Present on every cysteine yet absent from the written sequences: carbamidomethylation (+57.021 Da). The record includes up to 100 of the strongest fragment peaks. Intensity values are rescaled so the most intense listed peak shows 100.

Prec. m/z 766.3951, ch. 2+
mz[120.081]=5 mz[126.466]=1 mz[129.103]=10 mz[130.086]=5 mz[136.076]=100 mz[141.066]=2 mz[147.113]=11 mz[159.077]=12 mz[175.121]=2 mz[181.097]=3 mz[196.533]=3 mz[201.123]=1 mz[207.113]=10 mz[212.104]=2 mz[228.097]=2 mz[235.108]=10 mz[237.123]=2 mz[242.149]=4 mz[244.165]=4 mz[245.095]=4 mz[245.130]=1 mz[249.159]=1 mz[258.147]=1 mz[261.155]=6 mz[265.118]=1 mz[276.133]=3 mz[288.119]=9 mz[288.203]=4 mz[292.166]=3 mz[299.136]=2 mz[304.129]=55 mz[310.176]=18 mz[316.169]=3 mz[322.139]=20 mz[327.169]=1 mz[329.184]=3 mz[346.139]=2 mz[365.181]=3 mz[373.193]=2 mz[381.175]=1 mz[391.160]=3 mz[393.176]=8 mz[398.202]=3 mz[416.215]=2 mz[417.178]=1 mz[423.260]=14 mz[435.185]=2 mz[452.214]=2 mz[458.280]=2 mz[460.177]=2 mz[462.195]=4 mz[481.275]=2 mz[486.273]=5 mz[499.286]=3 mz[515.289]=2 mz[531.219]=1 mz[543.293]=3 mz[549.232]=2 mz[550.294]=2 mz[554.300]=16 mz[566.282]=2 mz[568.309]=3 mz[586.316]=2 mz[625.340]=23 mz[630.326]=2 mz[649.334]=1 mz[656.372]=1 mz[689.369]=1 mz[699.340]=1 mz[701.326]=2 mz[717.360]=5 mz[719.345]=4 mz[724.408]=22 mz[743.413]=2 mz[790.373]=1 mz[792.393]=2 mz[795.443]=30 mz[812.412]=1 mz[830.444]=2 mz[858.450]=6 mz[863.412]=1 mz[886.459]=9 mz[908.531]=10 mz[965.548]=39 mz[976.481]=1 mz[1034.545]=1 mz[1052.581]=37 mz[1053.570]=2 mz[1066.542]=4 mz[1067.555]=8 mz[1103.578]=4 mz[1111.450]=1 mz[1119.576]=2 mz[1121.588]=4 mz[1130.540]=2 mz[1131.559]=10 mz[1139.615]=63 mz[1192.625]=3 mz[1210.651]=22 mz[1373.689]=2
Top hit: GTYASSGLAVAMLYK
Chance of being right: 0.99
PTMs: none
Monoisotopic mass: 1530.7752 Da
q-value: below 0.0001
From protein: Glucose-methanol-choline oxidoreductase N-terminal domain-containing protein (SMACR_05626, A0A8S8ZNN4)
Species: Sordaria macrospora
Order not shown by the fragments: G1-T2
Labelled peaks: y(1) 147.113; y(2) 310.176; y(3) 423.260; y(4) 554.300; y(5) 625.340; y(6) 724.408; y(7) 795.443; y(8) 908.531; y(9) 965.548; y(10) 1052.581; y(11) 1139.615; y(12) 1210.651; b(2) 159.077; b(3) 322.139; b(4) 393.176; y(1)-H2O 129.103; y(1)-NH3 130.086; y(2)-H2O 292.166; b(2)-H2O 141.066; b(3)-H2O 304.129; b(5)-H2O 462.195; b(6)-H2O 549.232; b(9)-H2O 790.373; a(4) 365.181; internal-YA-CO 207.113; internal-YA 235.108; internal-TY-CO 237.123; internal-GLA 242.149; internal-ML 245.130; internal-SGL 258.147; internal-TY 265.118; internal-AML 316.169; internal-SGLA 329.184; internal-AVAM 373.193; immonium Y 136.076

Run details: Sample origin: Sordaria macrospora. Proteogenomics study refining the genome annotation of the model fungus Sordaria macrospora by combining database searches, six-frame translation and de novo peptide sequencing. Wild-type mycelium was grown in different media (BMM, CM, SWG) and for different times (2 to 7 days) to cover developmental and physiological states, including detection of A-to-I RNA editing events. Sample details: strain: R19027 (wild type); genotype: wild type; genome: PRJNA391581; material: mycelium; time: 7 days; medium: BMM liquid medium; method: trypsin digestion, pH 8. The digesting enzyme was trypsin.